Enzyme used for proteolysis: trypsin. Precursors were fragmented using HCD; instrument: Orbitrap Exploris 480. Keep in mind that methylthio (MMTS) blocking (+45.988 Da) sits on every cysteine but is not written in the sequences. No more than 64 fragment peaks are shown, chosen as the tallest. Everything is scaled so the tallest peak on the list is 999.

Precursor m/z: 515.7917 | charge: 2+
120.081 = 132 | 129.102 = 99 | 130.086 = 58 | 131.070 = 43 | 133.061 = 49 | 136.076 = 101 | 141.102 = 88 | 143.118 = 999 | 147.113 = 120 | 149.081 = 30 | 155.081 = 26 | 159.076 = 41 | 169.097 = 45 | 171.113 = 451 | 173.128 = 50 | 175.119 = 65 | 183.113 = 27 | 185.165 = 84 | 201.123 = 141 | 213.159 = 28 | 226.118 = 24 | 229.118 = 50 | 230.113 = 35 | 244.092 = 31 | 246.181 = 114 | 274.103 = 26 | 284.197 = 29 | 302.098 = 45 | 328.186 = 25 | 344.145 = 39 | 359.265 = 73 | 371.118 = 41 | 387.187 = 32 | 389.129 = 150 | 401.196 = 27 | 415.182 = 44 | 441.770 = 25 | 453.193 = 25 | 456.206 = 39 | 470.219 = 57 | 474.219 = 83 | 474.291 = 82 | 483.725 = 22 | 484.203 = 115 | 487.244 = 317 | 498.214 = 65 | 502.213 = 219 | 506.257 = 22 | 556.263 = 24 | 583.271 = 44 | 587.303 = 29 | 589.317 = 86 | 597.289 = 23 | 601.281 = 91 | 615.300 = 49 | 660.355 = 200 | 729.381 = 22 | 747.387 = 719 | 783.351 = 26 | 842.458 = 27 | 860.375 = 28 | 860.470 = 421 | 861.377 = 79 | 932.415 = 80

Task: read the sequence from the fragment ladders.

Precursor m/z = 515.7917, charge = 2+, neutral mass = 1029.569 Da.

From the C-terminus, the y series, with water plus one proton (19.018) as its origin:
y1 147.113: +128.095 = K
y2 246.181: +99.068 = V
y3 359.265: +113.084 = L/I
y4 474.291: +115.026 = D
y5 589.317: +115.026 = D
y6 660.355: +71.038 = A
y7 747.387: +87.032 = S
y8 860.470: +113.083 = L/I
From the last y ion to the whole peptide (MH+): 170.11 = perhaps A + V, or G + L/I (order unknown)

b ions: N-terminus first, starting mass one proton (1.007):
b2 171.113: +170.106 = perhaps A + V, or G + L/I (order unknown)
b3 284.197: +113.084 = L/I

The steps fix [170.106 Da]LSADDLVK, where a mass stands for residues that they leave open. Each L may be isoleucine.

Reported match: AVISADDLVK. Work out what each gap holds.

AV weighs 170.106, for the gap of 170.106.
The peptide's calculated mass is 1029.571 Da.

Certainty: 99%
Explained peaks: {"129.102": "y1-H2O", "130.086": "y1-NH3", "143.118": "a2", "147.113": "y1", "159.076": "int(SA)", "171.113": "b2", "173.128": "int(IS-CO)", "183.113": "int(IS-H2O)", "185.165": "int(VI-CO)", "201.123": "int(IS)", "213.159": "int(VI)", "229.118": "int(DL)", "246.181": "y2", "274.103": "int(SAD)", "284.197": "b3", "302.098": "int(ADD)", "328.186": "int(DLV)", "344.145": "int(DDL)", "359.265": "y3", "387.187": "int(ISAD)", "389.129": "int(SADD)", "415.182": "int(ADDL)", "474.291": "y4", "589.317": "y5", "660.355": "y6", "729.381": "y7-H2O", "747.387": "y7", "842.458": "y8-H2O", "860.470": "y8"}